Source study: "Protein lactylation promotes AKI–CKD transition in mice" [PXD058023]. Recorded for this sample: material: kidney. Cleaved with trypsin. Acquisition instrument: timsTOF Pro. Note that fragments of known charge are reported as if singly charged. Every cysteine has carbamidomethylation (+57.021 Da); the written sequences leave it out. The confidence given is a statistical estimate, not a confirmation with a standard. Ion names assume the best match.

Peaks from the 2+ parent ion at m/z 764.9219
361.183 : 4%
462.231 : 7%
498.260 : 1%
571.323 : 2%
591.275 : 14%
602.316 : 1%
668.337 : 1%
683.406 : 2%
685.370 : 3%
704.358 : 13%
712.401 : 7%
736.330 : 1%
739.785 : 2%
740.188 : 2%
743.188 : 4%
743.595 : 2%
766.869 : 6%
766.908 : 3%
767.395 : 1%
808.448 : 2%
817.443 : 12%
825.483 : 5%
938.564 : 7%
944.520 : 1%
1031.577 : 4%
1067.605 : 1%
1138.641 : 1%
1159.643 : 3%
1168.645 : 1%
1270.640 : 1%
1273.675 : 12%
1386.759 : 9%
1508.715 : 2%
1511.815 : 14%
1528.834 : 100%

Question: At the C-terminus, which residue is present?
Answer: R = arginine.

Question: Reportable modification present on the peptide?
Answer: Yes, it has hydroxyisobutyrylation on K6.

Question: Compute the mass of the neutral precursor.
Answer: By the relation M = (m/z − 1.00728) × 2, M is 1527.829 Da.

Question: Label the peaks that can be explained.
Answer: {"361.183": "y3+", "462.231": "y4+", "498.260": "b5+", "571.323": "y9-H2O++", "591.275": "y5+", "685.370": "y11-NH3++", "704.358": "y6+", "712.401": "b6+", "808.448": "b7-NH3+", "817.443": "y7+", "825.483": "b7+", "938.564": "b8+", "1031.577": "y8+", "1067.605": "b9+", "1159.643": "y9+", "1168.645": "b10+", "1273.675": "y10+", "1386.759": "y11+", "1528.834": "precursor+"}

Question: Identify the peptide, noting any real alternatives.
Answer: AAINQK(+86.04)LIETGER
Chance of being right: 0.90

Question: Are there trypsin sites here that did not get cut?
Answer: No site was missed.

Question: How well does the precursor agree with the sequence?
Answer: Error in ppm: +2.3 (calculated m/z 764.9201).

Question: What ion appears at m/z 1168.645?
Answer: The ion b10+ gives the peak at m/z 1168.645; it corresponds to the first 10 residues (AAINQKLIET), charge 1+.